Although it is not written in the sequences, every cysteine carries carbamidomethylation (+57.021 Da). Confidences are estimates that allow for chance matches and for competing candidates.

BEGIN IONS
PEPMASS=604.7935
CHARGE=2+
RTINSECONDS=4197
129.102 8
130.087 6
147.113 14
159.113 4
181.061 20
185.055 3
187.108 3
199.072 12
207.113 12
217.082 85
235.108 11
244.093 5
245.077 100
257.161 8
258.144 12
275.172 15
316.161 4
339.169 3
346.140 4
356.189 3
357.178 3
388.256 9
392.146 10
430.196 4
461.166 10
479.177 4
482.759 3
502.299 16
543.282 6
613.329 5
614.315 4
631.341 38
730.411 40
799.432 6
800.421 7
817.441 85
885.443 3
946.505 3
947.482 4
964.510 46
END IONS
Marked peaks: 147.113 (y1), 275.172 (y2), 388.256 (y3), 502.299 (y4), 631.341 (y5), 730.411 (y6), 817.441 (y7), 964.510 (y8), 482.759 (y8^2), 245.077 (b2), 392.146 (b3), 479.177 (b4), 129.102 (y1-18), 130.087 (y1-17), 257.161 (y2-18), 258.144 (y2-17), 613.329 (y5-18), 614.315 (y5-17), 799.432 (y7-18), 800.421 (y7-17), 946.505 (y8-18), 947.482 (y8-17), 461.166 (b4-18), 217.082 (a2), 159.113 (SV-28 internal), 187.108 (SV internal), 207.113 (FS-28 internal), 235.108 (FS internal), 244.093 (EN internal), 339.169 (ENL-18 internal), 357.178 (ENL internal), 430.196 (SVEN internal)
Interpretation: DEFSVENLQK
Estimated confidence: very strong
Modifications: none
Theoretical neutral mass: 1207.5721 Da
Bond coverage: 8 of 9
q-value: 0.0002
Species: Ramazzottius varieornatus
Measured neutral mass: 1207.572 Da

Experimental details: Species listed for the study: Ramazzottius varieornatus and Hypsibius exemplaris. Sample conditions: material: storage cells; treatment: starved 48 h. The protease here was trypsin. Instrument: Orbitrap Exploris 480, HCD.